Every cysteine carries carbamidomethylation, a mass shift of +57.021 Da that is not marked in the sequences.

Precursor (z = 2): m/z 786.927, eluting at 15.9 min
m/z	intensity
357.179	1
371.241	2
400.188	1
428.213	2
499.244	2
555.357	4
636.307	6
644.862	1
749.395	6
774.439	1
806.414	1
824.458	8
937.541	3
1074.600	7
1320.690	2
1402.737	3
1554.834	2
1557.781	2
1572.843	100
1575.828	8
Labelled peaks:
ion	m/z
y3	371.241
y5	555.357
y8	824.458
y9	937.541
y10	1074.600
y14	1402.737
b4	357.179
b5	428.213
b6	499.244
b7	636.307
b8	749.395
b9	806.414
prec	1572.843
First choice: AVDAAAHLGPDALPVR, probability 0.99
Elemental formula: C69H113N21O21
Explained intensity: 89%
Bond coverage: 9 of 15
Source protein: Tetratricopeptide TPR_2 repeat protein (Amuc_1716, B2UMH8)
Residues whose order the peaks leave open: A1-V2, D3-A4, P10-D11, A12-L13, P14-R16

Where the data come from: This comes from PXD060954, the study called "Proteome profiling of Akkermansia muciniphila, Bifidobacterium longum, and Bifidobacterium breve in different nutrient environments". Sample origin: Akkermansia muciniphila ATCC BAA-835. The sample: strain: ATCC BAA-835; treatment: monoculture; medium: BHI base medium; material: cell pellet; time: 24 h. Protease for the digest: trypsin. MS instrument: timsTOF Pro.